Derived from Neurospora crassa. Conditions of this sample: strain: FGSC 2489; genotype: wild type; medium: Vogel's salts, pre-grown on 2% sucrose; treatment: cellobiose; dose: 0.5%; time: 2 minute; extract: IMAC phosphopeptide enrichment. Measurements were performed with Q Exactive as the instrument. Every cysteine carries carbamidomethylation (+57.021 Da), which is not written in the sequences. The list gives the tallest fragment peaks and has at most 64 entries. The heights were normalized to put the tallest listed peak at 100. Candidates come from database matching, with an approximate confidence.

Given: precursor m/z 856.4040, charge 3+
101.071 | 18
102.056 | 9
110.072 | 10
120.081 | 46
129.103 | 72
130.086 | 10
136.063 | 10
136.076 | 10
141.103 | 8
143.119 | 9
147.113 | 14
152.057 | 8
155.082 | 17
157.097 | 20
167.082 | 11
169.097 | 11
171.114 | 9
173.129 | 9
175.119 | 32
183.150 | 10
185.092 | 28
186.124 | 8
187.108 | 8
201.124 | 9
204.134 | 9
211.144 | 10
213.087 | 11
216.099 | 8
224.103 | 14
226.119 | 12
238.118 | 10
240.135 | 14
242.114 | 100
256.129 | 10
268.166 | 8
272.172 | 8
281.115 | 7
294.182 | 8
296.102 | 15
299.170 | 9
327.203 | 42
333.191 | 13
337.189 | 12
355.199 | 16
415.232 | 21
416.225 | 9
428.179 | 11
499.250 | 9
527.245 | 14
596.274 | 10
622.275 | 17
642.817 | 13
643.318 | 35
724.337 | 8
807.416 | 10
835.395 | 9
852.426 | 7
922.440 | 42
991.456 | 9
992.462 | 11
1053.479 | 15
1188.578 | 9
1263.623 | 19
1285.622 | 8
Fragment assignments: none made
Candidate sequences: not identified
Precursor neutral mass: 2566.190 Da